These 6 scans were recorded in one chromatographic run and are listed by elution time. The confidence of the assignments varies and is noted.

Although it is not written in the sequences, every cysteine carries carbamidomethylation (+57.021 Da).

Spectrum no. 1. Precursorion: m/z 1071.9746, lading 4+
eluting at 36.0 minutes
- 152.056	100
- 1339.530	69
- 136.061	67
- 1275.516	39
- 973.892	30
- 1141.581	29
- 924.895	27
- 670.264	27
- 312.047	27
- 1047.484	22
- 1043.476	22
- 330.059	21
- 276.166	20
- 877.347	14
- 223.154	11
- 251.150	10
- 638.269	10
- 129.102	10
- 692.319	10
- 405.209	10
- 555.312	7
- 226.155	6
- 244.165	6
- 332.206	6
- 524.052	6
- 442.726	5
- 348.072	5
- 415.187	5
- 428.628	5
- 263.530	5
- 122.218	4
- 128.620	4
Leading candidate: KPSELNGEASKS(ph)QEM(ox)VHLVNKEPSETPDQCM(ox)TADETR
Match confidence: very low
Close rivals: KPSELNGEAS(ph)KSQEM(ox)VHLVNKEPSETPDQCM(ox)TADETR - very low
The peaks do not settle the modification site.
Assignments, assuming the first: 226.155 b2 | 276.166 y2 | 405.209 y3 | 555.312 b5 | 638.269 y11-CH4SO²⁺ | 670.264 y11²⁺ | 692.319 y6 | 877.347 y15²⁺ | 1047.484 precursor-H3PO4⁴⁺ | 1141.581 b11 | 1275.516 y11-CH4SO | 1339.530 y11

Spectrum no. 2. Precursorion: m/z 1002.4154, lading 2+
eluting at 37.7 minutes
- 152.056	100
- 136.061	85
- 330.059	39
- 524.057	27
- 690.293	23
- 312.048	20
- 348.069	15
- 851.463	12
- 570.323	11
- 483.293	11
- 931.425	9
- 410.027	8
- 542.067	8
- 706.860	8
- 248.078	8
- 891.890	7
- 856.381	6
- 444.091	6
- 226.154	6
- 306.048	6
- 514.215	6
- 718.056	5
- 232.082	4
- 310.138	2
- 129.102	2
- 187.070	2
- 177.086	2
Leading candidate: KPASVSPTT(ph)PTS(ph)PTEGEAS
Match confidence: low
Close rivals: KPASVSPT(ph)TPTS(ph)PTEGEAS - very low; KPASVS(ph)PTTPTS(ph)PTEGEAS - very low; KPASVSPTT(ph)PT(ph)SPTEGEAS - very low
The peaks do not settle the modification site.
Assignments, assuming the first: 177.086 y2 | 226.154 b2 | 483.293 b5 | 570.323 b6 | 690.293 y7 | 851.463 b9-H3PO4 | 931.425 b9-H2O

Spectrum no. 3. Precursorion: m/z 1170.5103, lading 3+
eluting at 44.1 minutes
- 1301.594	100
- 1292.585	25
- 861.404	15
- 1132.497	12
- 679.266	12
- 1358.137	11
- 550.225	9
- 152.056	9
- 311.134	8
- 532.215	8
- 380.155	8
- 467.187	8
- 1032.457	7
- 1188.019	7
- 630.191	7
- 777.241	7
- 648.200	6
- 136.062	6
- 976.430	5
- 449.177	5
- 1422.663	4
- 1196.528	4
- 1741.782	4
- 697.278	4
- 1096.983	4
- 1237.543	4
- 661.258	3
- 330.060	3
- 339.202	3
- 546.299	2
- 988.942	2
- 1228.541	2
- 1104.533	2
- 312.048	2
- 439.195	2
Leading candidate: (pyro)-QAQS(ph)STEIPLQAESGQGTEEEAAKDGEENREK
Match confidence: moderate
Close rivals: (pyro)-QAQSS(ph)TEIPLQAESGQGTEEEAAKDGEENREK - very low
The peaks do not settle the modification site.
Taxon: Mus musculus
Assignments, assuming the first: 311.134 b3 | 339.202 internal PLQ | 380.155 b4-H3PO4 | 467.187 b5-H3PO4 | 546.299 y4 | 648.200 b6-H2O | 697.278 b7-H3PO4 | 777.241 b7-H2O | 861.404 y7 | 976.430 y8 | 988.942 y18²⁺ | 1032.457 y19²⁺ | 1096.983 y20²⁺ | 1104.533 y9 | 1132.497 y21²⁺ | 1188.019 y22-NH3²⁺ | 1196.528 y22²⁺ | 1292.585 y24-H2O²⁺ | 1301.594 y24²⁺ | 1358.137 y25²⁺ | 1422.663 y26²⁺

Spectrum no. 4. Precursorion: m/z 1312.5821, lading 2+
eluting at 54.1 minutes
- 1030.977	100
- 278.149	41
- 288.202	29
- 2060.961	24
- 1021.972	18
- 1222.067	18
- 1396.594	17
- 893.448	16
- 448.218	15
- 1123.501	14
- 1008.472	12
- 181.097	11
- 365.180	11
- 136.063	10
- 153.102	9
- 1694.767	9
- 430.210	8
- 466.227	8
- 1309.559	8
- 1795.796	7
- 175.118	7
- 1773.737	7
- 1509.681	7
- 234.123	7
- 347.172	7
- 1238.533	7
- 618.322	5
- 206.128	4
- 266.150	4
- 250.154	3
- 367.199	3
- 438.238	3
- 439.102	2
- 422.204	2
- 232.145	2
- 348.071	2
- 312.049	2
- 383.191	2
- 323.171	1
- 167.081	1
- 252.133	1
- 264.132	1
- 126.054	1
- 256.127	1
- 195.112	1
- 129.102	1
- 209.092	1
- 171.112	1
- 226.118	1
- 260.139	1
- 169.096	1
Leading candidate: T(ph)PPSTPPATANLSADDDFQNTDLR
Match confidence: moderate
Close rivals: TPPST(ph)PPATANLSADDDFQNTDLR - very low
The peaks do not settle the modification site.
Taxon: Mus musculus
Assignments, assuming the first: 169.096 internal PA | 175.118 y1 | 181.097 b2-H3PO4 | 195.112 internal PP | 266.150 internal PPA | 278.149 b3-H3PO4 | 288.202 y2 | 365.180 b4-H3PO4 | 367.199 internal TPPA | 383.191 internal PPST | 466.227 b5-H3PO4 | 618.322 y5 | 893.448 y7 | 1008.472 y8 | 1021.972 y19-H2O²⁺ | 1030.977 y19²⁺ | 1123.501 y9 | 1222.067 y23²⁺ | 1238.533 y10 | 1309.559 y11 | 1396.594 y12 | 1509.681 y13 | 1694.767 y15 | 1795.796 y16 | 2060.961 y19

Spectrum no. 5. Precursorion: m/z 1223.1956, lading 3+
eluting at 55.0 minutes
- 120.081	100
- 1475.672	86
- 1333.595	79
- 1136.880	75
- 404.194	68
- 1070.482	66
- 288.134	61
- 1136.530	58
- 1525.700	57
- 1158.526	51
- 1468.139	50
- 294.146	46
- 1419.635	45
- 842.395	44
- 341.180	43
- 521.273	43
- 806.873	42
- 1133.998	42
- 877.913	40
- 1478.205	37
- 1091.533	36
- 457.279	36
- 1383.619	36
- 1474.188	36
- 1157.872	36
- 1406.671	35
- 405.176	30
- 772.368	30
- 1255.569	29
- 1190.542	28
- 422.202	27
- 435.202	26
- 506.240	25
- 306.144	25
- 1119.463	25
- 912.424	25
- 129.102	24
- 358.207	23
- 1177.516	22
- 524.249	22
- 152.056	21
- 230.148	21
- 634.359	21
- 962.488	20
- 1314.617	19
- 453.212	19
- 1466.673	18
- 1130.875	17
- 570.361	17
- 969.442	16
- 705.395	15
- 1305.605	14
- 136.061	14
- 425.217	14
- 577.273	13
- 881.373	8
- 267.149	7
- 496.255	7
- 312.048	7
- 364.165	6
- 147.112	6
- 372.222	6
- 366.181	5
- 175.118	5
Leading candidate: ASFFAASDENHRPLS(ph)AASNS(ph)DQLEEQALVQM(ox)K
Match confidence: moderate
Close rivals: ASFFAASDENHRPLS(ph)AAS(ph)NSDQLEEQALVQM(ox)K - very low
The peaks do not settle the modification site.
Taxon: Mus musculus
Assignments, assuming the first: 120.081 imm(F) | 129.102 y1-H2O | 147.112 y1 | 230.148 y2-CH4SO | 288.134 b3-H2O | 294.146 y2 | 306.144 b3 | 358.207 y3-CH4SO | 366.181 internal FFA | 404.194 y3-H2O | 405.176 y3-NH3 | 422.202 y3 | 425.217 a4 | 435.202 b4-H2O | 453.212 b4 | 457.279 y4-CH4SO | 496.255 a5 | 506.240 b5-H2O | 521.273 y4 | 524.249 b5 | 570.361 y5-CH4SO | 577.273 b6-H2O | 634.359 y5 | 705.395 y6 | 772.368 b14²⁺ | 806.873 b15-H3PO4²⁺ | 842.395 b16-H3PO4²⁺ | 877.913 b17-H3PO4²⁺ | 962.488 y8 | 1070.482 y19-H3PO4²⁺ | 1091.533 y9 | 1119.463 y19²⁺ | 1190.542 precursor-H3PO4³⁺ | 1333.595 b12 | 1525.700 b14-H2O

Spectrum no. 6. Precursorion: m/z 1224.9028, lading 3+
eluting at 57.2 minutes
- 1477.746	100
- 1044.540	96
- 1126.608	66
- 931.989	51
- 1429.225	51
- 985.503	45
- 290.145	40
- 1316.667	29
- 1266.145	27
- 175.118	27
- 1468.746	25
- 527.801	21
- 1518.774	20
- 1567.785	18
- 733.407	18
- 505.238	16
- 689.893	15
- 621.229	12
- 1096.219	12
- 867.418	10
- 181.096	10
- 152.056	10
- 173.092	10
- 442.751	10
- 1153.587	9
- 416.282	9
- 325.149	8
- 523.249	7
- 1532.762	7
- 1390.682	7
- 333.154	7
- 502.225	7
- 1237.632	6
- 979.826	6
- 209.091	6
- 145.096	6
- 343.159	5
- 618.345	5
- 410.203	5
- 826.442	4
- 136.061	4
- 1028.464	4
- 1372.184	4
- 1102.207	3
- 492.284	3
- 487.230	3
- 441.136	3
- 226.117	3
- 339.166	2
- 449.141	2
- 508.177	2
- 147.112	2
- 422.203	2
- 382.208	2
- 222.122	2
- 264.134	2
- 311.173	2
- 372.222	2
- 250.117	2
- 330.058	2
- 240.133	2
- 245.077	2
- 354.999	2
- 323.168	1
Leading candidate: TAST(ph)PT(ph)PPQTGGSLEPQPNGESPQVAVIIRPDDR
Match confidence: low
Close rivals: TAS(ph)TPT(ph)PPQTGGSLEPQPNGESPQVAVIIRPDDR - low
The peaks do not settle the modification site.
Taxon: Mus musculus
Assignments, assuming the first: 145.096 a2 | 173.092 b2 | 175.118 y1 | 226.117 internal PQ | 290.145 y2 | 323.168 internal PPQ | 343.159 b4-H3PO4 | 441.136 b4 | 442.751 y7²⁺ | 492.284 y8²⁺ | 502.225 y4 | 527.801 y9²⁺ | 621.229 b6-H3PO4 | 689.893 y12²⁺ | 733.407 y13²⁺ | 826.442 y15²⁺ | 931.989 y17²⁺ | 1044.540 y19²⁺ | 1237.632 y23²⁺ | 1266.145 y24²⁺ | 1316.667 y25²⁺ | 1372.184 y26-NH3²⁺ | 1429.225 y27²⁺ | 1468.746 y28-H2O²⁺ | 1477.746 y28²⁺ | 1567.785 y30-H3PO4²⁺

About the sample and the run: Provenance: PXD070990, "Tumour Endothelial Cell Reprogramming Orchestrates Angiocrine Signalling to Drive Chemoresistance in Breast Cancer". Biological source: Mus musculus. Cells lysed in 8 M urea, reduced, alkylated, trypsin-bead digested, C18 desalted; phosphopeptides enriched with TiO2; label-free LC-MS/MS on Q Exactive, Mascot search, Pescal quantification. Sample details: strain: MMTV-PyMT tumour-derived cancer cells; material: cultured tumour epithelial cells; time: 2 days; extract: phosphopeptides (TiO2 enrichment). The proteins had been digested by trypsin. The data come from Q Exactive.